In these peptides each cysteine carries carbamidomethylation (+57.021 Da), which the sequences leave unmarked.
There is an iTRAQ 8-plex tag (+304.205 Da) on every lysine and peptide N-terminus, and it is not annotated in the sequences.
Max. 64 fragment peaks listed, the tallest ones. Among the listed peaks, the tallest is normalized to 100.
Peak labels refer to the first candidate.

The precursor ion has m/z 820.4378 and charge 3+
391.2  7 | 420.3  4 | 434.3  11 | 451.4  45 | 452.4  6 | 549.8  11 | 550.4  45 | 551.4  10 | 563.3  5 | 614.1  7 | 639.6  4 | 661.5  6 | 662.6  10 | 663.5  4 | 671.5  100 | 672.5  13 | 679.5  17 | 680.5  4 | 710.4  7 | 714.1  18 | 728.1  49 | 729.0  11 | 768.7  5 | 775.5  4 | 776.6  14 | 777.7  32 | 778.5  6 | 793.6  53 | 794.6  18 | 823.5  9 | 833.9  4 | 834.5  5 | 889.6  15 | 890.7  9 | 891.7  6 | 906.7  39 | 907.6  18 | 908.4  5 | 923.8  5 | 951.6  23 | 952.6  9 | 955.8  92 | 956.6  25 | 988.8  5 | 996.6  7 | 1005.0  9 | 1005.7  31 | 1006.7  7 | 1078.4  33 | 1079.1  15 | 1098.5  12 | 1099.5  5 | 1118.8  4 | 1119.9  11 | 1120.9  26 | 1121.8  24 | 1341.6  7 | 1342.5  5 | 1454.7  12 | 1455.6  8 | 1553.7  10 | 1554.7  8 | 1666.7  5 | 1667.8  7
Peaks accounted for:
434.3  b1+
451.4  y1+
452.4  y1+ iso1
549.8  b6++
550.4  y2+
551.4  y2+ iso1
563.3  b2+
614.1  b7++
661.5  y3-H2O+
671.5  b8++
679.5  y3+
680.5  y3+ iso1
710.4  b3+
728.1  b9++
768.7  b10-H2O++
775.5  y4-H2O+
776.6  y4-NH3+
777.7  b10++
793.6  y4+
794.6  y4+ iso1
823.5  b4+
833.9  b11++
889.6  y5-NH3+
890.7  y5-NH3+ iso1
906.7  y5+
907.6  y5+ iso1
951.6  b5+
952.6  b5+ iso1
955.8  b13++
1005.7  y6+
1006.7  y6+ iso1
1098.5  b6+
1099.5  b6+ iso1
1118.8  y7+
1341.6  b8+
1342.5  b8+ iso1
1454.7  b9+
1455.6  b9+ iso1
1553.7  b10+
1554.7  b10+ iso1
Proposed sequence: EEM(ox)LQM(ox)QDIVLNEVK (prob. 99%)
Calculated monoisotopic mass: 2458.2909 Da
Precursor error: +0.3 ppm
Explained intensity: 75%
Cleavages seen: 14 of 14
Order not fixed by the main ion series: none

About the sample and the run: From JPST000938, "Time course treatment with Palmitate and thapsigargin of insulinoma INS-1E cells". This sample is of Rattus rattus origin. Sample conditions: material: INS-1E insulinoma cells; strain: INS-1E. Peptides were produced with trypsin as the protease. Instrument: LTQ Orbitrap Velos, CID. Fragment masses are of low resolution, good to about 0.5 m/z.